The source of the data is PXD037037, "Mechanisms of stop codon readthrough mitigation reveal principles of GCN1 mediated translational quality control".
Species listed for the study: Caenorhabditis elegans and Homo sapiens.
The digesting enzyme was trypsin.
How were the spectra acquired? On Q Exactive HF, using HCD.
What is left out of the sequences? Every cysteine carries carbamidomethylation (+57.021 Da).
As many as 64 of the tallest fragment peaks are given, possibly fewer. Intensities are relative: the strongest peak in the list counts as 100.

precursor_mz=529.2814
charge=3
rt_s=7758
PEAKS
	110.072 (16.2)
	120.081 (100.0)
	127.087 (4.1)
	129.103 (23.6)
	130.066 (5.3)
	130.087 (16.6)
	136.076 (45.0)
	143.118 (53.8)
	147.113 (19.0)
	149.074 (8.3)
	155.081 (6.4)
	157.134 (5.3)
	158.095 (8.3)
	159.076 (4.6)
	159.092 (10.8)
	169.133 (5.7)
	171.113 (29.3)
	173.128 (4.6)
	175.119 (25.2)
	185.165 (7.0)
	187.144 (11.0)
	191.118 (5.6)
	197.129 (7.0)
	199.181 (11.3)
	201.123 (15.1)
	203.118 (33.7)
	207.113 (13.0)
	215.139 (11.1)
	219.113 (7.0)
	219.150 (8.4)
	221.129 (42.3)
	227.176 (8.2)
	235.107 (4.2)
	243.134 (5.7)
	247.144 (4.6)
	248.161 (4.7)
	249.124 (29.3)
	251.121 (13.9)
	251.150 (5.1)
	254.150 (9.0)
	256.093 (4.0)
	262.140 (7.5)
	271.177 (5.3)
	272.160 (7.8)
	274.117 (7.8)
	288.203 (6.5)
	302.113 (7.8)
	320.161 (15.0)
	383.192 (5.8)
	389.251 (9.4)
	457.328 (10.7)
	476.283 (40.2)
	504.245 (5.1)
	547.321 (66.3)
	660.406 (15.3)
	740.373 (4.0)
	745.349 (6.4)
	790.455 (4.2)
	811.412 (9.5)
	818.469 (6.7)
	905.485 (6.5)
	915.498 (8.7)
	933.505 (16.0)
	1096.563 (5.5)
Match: AVTFAYN[Deamidated]GTIASTLR
Confidence in the match: 98%
Formula: C71H112N18O23 | Share of listed intensity explained: 67% | Bonds covered: 11 of 14 | Organism: Caenorhabditis elegans
Peak assignments: 120.081 [Imm-F], 136.076 [Imm-Y], 143.118 [a2], 158.095 [y1-NH3], 159.076 [int GT], 171.113 [b2], 173.128 [int VT-CO], 175.119 [y1], 187.144 [int TI-CO], 191.118 [int FA-CO], 197.129 [int TI-H2O], 201.123 [int VT], 207.113 [int AY-CO], 215.139 [int TI], 219.113 [int FA], 221.129 [int TF-CO], 235.107 [int AY], 249.124 [int TF], 254.150 [b3-H2O], 271.177 [y2-NH3], 272.160 [b3], 288.203 [y2], 320.161 [int TFA], 389.251 [y3], 476.283 [y4], 547.321 [y5], 660.406 [y6], 818.469 [y8], 915.498 [y9-H2O], 933.505 [y9], 1096.563 [y10]